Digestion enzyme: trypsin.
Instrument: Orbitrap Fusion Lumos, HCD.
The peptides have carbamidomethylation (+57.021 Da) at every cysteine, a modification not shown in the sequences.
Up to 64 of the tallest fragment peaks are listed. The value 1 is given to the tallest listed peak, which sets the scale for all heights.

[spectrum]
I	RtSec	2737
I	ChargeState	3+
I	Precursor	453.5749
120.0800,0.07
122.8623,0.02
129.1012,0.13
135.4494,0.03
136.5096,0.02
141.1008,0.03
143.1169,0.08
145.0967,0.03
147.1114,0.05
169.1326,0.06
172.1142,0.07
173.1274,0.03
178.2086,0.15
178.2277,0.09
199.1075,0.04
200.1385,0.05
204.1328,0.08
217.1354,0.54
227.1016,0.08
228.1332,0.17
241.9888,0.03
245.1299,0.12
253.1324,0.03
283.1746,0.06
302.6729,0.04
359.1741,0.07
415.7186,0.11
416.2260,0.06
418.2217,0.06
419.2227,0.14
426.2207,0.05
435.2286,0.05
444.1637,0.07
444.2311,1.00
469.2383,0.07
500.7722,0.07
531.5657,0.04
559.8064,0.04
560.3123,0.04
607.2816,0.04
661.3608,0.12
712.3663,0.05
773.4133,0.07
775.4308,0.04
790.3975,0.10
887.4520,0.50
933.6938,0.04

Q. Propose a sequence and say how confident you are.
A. GGIMLPEK[+114.0429]SQGK
Est. probability: 99%

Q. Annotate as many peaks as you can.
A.
129.1012  y1-18
147.1114  y1
199.1075  int PE-28
200.1385  a3
204.1328  y2
217.1354  int IM-28
227.1016  int PE
228.1332  b3
245.1299  int IM
359.1741  b4
419.2227  y4
435.2286  y7-18^2
444.2311  y7^2
469.2383  int PEK[+114.0429]
500.7722  y8^2
661.3608  y5
790.3975  y6
887.4520  y7